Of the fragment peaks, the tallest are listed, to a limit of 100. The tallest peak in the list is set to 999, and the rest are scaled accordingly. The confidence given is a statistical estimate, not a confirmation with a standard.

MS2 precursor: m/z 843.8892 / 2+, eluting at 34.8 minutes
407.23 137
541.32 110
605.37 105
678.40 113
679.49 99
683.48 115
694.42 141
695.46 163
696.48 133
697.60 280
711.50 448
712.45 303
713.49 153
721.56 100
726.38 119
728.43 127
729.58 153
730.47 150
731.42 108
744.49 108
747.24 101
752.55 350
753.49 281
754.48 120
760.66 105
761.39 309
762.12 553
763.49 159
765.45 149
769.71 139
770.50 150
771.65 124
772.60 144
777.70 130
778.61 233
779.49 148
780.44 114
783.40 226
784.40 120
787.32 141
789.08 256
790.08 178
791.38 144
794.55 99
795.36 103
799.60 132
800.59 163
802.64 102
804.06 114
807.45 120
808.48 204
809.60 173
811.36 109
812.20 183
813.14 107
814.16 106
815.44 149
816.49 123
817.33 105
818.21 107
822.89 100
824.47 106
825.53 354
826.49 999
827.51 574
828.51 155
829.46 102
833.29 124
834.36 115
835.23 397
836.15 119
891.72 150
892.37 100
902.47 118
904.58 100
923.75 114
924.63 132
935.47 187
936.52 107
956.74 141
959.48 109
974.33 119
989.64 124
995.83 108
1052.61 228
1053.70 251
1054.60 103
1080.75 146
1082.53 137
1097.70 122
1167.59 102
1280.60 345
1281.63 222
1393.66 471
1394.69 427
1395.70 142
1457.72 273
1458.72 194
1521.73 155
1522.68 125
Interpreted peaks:
- 1393.66: b12
- 1394.69: b12+i
- 835.23: precursor-H2O^2
- 752.55: b6
- 1280.60: b11
- 761.39: b13^2
- 1052.61: b9
- 1281.63: b11+i
- 935.47: y8
- 763.49: y6
- 1521.73: b13
- 791.38: b7-H2O
- 407.23: y3
- 1082.53: y9
- 924.63: b8
- 1522.68: b13+i
- 936.52: y8+i
- 605.37: b5
- 1167.59: b10
Peptide call: HLPQEFGDQDILQM(+15.99) (low); HLPQEFGDQDLLQM(+15.99) (low)
Neutral mass: 1685.764 Da

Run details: Taxonomy: Homo sapiens. Recorded for this sample: strain: MCF-10A; material: cells, GFP-CELF1 immunoprecipitate gel band; genotype: overexpression of GFP-tagged wild-type CELF1; extract: chymotrypsin digest. Proteolysis was carried out with chymotrypsin. The spectra come from Orbitrap Fusion Lumos, and fragmentation was by CID. Fragment tolerance: 0.5 m/z.